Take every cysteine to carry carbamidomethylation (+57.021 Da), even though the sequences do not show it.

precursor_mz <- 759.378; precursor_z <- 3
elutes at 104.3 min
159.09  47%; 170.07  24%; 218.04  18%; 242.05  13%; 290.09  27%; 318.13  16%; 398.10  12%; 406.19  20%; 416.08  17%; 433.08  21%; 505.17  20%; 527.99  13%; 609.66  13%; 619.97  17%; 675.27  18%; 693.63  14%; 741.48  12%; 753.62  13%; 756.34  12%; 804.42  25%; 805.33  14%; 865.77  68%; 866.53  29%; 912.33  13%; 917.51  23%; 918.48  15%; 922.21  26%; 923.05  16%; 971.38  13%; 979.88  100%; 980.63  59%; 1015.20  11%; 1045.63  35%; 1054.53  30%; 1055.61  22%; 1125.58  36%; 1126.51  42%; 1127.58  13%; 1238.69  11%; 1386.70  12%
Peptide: WMDISQEFIAHLEAVVSSGR isolated at M+1 0.85; alternatively anything else 0.15
PTMs: none
Formula: C101H155N27O31S
Matched intensity: 61%
Cleavages seen: 12 of 19
Taxon: Homo sapiens
Interpreted peaks: 159.09 [Imm-W] | 290.09 [a2] | 318.13 [b2] | 406.19 [y4] | 433.08 [b3] | 505.17 [y5] | 527.99 [y10(2+)] | 619.97 [y12(2+)] | 675.27 [y7] | 693.63 [y13(2+)] | 804.42 [y8] | 805.33 [y8 M+1] | 865.77 [y16(2+)] | 917.51 [y9] | 918.48 [y9 M+1] | 922.21 [y17(2+)] | 979.88 [y18(2+)] | 1054.53 [y10] | 1055.61 [y10 M+1] | 1125.58 [y11] | 1238.69 [y12]

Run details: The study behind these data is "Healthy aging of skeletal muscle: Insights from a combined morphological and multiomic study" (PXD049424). Sample: Homo sapiens. Recorded for this sample: material: skeletal muscle biopsy; clinical group: healthy (no neuromuscular disorder); extract: whole tissue protein lysate, tryptic digest. The digesting enzyme was trypsin. How were the spectra acquired? On Orbitrap Fusion Lumos, using HCD. Low-resolution MS/MS; allow 0.5 m/z on fragment masses.